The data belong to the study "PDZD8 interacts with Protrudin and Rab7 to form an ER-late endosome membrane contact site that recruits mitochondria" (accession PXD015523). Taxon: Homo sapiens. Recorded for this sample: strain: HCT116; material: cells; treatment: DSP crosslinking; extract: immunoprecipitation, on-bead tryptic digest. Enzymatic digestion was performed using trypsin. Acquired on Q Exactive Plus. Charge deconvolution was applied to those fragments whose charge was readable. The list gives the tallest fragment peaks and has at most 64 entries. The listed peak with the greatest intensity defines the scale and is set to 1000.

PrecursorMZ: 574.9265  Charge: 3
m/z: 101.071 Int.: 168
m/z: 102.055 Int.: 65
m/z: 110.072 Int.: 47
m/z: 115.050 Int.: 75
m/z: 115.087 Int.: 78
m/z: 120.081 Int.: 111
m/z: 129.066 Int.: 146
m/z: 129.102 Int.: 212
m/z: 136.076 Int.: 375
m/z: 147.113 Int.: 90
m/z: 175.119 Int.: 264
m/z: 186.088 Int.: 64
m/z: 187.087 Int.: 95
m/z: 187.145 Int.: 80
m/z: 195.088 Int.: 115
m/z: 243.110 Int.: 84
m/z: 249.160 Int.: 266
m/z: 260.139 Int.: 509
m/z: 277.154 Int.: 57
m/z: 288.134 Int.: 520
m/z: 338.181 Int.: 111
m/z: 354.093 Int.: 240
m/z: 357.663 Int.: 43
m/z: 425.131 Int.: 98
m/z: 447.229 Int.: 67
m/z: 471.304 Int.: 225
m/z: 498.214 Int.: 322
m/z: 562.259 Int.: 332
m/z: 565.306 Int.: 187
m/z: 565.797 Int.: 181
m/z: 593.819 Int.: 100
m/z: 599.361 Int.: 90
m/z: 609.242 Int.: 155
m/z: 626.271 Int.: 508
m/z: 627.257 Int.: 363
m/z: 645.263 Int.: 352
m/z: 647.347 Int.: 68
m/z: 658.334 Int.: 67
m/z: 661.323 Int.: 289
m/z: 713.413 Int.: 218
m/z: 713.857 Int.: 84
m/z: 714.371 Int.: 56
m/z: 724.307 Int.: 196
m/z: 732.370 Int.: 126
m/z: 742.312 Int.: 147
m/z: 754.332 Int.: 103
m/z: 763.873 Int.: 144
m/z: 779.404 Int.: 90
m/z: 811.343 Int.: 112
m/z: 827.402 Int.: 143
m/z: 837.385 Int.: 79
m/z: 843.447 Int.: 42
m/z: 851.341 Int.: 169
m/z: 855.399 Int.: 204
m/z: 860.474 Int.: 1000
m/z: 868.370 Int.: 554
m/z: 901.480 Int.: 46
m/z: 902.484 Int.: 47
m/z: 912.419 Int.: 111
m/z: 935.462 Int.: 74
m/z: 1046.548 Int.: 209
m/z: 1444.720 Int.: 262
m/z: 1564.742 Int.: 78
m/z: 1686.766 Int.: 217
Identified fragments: y1 +R 175.12, y2 +Y 338.18, y3 +C(+57.02) 498.21, y4 +Q 626.27, y5 +Q 754.33, y6 +G 811.34, y7 +G 868.37, b6 645.26, b7 +P 742.31, b8 +L 855.40, b9 +G 912.42, y4-17 609.24, y7-17 851.34, b6-18 627.26, b7-18 724.31, b8-18 837.39, a1 102.06, a8 827.40, internal-GGQ 243.11, Q immonium 101.07, H immonium 110.07, F immonium 120.08, Y immonium 136.08
Proposed sequence: ESFHGSPLGGQQC(+57.02)YR [0.99]
Molecular formula: C73H107N23O24S
Calculated monoisotopic mass: 1721.7580 Da
Mass error: -0.2 ppm
Matched intensity: 40%
Bonds covered: 9 of 14
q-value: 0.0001
Source protein: Multiple epidermal growth factor-like domains protein 8 (MEGF8, Q7Z7M0)
Residues: 2429-2443
Organism: Homo sapiens
Order not shown by the fragments: E1-S6